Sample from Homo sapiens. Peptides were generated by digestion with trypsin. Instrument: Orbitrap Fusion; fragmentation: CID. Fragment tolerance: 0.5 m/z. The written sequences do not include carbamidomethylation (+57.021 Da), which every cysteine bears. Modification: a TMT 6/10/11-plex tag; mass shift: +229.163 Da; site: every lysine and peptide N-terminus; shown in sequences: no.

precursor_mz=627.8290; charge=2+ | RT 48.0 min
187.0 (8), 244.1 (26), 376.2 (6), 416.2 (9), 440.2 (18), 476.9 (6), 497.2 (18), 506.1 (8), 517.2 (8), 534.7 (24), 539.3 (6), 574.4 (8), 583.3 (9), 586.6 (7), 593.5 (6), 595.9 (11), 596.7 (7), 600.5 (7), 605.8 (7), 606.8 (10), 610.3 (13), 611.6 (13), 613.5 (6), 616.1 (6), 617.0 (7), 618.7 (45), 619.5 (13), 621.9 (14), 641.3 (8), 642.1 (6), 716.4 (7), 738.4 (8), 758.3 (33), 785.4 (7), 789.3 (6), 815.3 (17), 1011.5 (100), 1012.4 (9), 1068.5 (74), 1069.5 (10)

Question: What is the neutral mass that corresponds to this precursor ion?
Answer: 1253.643 Da, where the mass equals 2 times (m/z − 1.00728).

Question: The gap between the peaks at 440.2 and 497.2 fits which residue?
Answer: Gap of 57.0 observed, consistent with residue mass 57.0 for glycine (G).

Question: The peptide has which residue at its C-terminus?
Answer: A, that is, alanine.

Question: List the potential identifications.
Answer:
#1 GETGPSGPVGPA: 99%

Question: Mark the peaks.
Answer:
y2 187.0
y3 244.1
b2 416.2
y5 440.2
y6 497.2
b3 517.2
b4 574.4
precursor-H2O²⁺ 618.7
y9 738.4
b6 758.3
b7 815.3
b9 1011.5
b9 M+1 1012.4
b10 1068.5
b10 M+1 1069.5